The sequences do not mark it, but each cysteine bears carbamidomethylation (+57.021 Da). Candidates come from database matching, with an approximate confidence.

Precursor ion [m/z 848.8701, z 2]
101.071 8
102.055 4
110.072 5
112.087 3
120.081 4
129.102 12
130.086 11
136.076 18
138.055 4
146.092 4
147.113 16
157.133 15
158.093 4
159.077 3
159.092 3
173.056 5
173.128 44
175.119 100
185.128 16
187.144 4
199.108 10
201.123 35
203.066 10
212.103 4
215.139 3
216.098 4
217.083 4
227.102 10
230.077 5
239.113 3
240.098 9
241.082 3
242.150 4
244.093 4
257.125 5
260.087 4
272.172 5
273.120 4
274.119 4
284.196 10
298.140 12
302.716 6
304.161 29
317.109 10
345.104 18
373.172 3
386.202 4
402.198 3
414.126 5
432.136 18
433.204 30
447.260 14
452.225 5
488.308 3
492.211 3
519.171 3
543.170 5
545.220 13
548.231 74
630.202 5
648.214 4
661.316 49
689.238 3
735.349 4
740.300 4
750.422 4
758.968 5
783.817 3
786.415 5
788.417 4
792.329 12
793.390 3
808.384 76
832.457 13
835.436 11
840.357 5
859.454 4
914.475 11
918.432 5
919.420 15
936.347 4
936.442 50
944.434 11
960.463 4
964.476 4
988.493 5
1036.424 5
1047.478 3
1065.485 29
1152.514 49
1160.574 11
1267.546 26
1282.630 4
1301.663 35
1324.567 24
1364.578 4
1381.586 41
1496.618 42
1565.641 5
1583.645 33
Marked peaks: 175.119 = y1 +R | 304.161 = y2 +E | 433.204 = y3 +E | 548.231 = y4 +D | 661.316 = y5 +I | 808.384 = y6 +F | 936.442 = y7 +Q | 1065.485 = y8 +E | 1152.514 = y9 +S | 1267.546 = y10 +D | 1324.567 = y11 +G | 1381.586 = y12 +G | 1496.618 = y13 +D | 1583.645 = y14 +S | 792.329 = y14²⁺ | 201.123 = b2 +IS | 373.172 = b4 +DG | 545.220 = b6 +GD | 1036.424 = b10 | 158.093 = y1-NH3 | 918.432 = y7-H2O | 919.420 = y7-NH3 | 1047.478 = y8-H2O | 740.300 = y13-NH3²⁺ | 1565.641 = y14-H2O | 783.817 = y14-NH3²⁺ | 298.140 = b3-H2O | 173.128 = a2 | 840.357 = parent-NH3²⁺ | 173.056 = int DG | 203.066 = int SD | 217.083 = int SE | 230.077 = int DGG | 260.087 = int SDG | 317.109 = int SDGG | 345.104 = int DGGD | 492.211 = int SEQF | 101.071 = immonium Q | 102.055 = immonium E | 112.087 = immonium R-NH3 | 120.081 = immonium F
Match: ISDGGDSEQFIDEER [fair]; alternatively ISDGGDSEQFLDEER [speculative]
Precursor neutral mass: 1695.726 Da

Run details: The sample material stems from Homo sapiens. Experimental condition: material: saliva; clinical group: healthy; fraction: 7. MS2 fragmentation method: HCD.